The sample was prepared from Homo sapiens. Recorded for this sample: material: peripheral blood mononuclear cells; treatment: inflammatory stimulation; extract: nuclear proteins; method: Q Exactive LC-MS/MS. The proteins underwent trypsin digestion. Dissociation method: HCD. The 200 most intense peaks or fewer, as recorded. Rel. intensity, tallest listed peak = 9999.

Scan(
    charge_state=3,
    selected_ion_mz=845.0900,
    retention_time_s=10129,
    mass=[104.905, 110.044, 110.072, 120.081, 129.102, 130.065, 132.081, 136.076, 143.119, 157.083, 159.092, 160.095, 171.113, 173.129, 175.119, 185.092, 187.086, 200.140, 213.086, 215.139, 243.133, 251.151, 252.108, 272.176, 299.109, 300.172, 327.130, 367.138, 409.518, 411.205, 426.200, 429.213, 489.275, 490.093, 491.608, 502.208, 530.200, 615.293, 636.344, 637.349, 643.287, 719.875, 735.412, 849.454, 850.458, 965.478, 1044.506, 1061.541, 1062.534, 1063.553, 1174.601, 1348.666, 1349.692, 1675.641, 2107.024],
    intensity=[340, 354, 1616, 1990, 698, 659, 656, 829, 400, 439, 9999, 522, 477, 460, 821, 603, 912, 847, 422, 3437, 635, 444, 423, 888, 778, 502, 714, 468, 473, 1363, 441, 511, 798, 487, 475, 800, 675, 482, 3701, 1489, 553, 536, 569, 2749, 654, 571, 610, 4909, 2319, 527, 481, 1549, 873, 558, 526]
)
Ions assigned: imm W 159.092, y(9) 1061.541, y(5) 636.344, a(2) 215.139, y(7) 849.454, imm F 120.081, imm H 110.072, y(12) 1348.666, y(5) isotope 637.349, b(3)-H2O 411.205, int(LW-CO) 272.176, imm Y 136.076, y(1) 175.119, y(4) 489.275, int(PDN) 327.130, int(YDNH) 530.200, y(7) isotope 850.458, b(2) 243.133, y(9)-NH3 1044.506, int(PD-CO) 185.092, y(6) 735.412, imm W isotope 160.095, b(3) 429.213, int(LW) 300.172, y(10) 1174.601, int(DNH) 367.138, int(HI) 251.151, int(PDNV) 426.200, int(NH) 252.108, int(PD) 213.086
Proposed sequence: ELWLYDNHISSLPDNVFSNLR as its M+1 isotope [probable, 90%]
Modifications: none
Chemical formula: C115H170N30O35
Explained intensity: 73%
Species: Homo sapiens
Observed mass: 2532.248 Da (M+1 peak)
Order taken from the database: E1-L2, L4-I9, P13-D14, S18-L20